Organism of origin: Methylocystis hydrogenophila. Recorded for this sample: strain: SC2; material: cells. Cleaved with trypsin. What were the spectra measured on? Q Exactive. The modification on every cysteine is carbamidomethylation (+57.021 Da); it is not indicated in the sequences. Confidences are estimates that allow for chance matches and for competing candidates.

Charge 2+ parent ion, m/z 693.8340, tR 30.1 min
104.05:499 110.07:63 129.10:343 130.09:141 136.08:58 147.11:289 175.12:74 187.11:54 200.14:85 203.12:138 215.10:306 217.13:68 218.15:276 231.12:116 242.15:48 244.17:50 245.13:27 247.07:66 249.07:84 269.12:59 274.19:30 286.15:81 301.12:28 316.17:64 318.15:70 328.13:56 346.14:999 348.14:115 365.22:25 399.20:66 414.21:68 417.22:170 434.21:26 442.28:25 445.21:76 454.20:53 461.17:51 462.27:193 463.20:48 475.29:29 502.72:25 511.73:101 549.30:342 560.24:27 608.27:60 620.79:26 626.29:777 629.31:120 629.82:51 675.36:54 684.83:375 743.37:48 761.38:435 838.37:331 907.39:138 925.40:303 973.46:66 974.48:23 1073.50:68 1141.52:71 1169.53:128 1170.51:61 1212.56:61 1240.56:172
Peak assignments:
147.11	y1
218.15	y2
365.22	y3
462.27	y4
549.30	y5
761.38	y7
973.46	y9
629.31	y11++
286.15	b2
414.21	b3
626.29	b5
838.37	b7
925.40	b8
463.20	b8++
511.73	b9++
1169.53	b10
1240.56	b11
620.79	b11++
129.10	y1-H2O
130.09	y1-NH3
200.14	y2-H2O
743.37	y7-H2O
269.12	b2-NH3
608.27	b5-H2O
907.39	b8-H2O
454.20	b8-H2O++
502.72	b9-H2O++
684.83	precursor-H2O++
217.13	int. PF-CO
245.13	int. PF
316.17	int. PFA
Leading candidate: ERQPDPDSPFAK (99%)
Elemental formula: C60H91N17O21
Monoisotopic mass: 1385.6575 Da
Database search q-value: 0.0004
Observed mass: 1385.653 Da
Residues whose order the peaks leave open: P4-D5, P6-D7